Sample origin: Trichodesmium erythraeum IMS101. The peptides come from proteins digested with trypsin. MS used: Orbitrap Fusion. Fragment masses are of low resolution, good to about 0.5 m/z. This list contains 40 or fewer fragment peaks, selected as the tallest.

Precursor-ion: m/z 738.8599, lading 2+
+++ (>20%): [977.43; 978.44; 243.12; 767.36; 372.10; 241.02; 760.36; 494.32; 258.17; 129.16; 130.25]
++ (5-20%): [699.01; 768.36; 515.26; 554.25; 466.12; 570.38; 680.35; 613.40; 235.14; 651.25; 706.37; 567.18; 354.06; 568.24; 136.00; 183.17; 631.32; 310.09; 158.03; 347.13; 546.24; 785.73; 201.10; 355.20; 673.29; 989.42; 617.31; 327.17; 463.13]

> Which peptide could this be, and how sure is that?
GGQEQPLSWFEAK (0.99)

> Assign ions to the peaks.
* 347.13 = y3
* 494.32 = y4
* 680.35 = y5
* 767.36 = y6
* 977.43 = y8
* 243.12 = b3
* 372.10 = b4
* 129.16 = y1-H2O
* 201.10 = y2-NH3
* 354.06 = b4-H2O
* 768.36 = y6 isotope
* 978.44 = y8 isotope

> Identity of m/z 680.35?
The ion y5 gives the peak at m/z 680.35; it corresponds to the last 5 residues (WFEAK), charge 1+.

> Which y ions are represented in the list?
y3, y4, y5, y6 and y8.